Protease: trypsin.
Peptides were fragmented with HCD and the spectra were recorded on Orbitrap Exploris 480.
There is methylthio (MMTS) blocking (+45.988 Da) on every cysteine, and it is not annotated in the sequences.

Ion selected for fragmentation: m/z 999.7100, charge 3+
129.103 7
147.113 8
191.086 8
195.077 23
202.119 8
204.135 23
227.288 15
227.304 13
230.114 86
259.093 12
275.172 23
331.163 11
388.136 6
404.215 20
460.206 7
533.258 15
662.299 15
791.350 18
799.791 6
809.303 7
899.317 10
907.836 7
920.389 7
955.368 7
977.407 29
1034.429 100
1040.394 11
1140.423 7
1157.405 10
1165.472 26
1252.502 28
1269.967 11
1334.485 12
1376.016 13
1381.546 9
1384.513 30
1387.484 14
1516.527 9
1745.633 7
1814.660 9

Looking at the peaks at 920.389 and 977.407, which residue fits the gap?
The spacing of 57.018 matches glycine (G), whose residue mass is 57.021.

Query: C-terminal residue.
K (lysine).

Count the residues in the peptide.
Its length is 27 residues.

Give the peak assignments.
y1-H2O (129.103) | y1 (147.113) | a2 (202.119) | y2 (204.135) | b2 (230.114) | internal EE (259.093) | y3 (275.172) | b3 (331.163) | internal EEE (388.136) | y4 (404.215) | b4 (460.206) | y5 (533.258) | y6 (662.299) | y7 (791.350) | b14-H2O++ (799.791) | b16-H2O++ (907.836) | y8 (920.389) | y9 (977.407) | y10 (1034.429) | y19++ (1040.394) | y21++ (1140.423) | y11 (1165.472) | y12 (1252.502) | y13 (1381.546) | y25++ (1384.513) | b15 (1745.633) | b16-H2O (1814.660)

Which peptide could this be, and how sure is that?
TQTEEEAEHESDDDESMGGEEEEEAGK [0.99]

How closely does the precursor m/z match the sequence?
-0.9 ppm, based on a calculated m/z of 999.7109.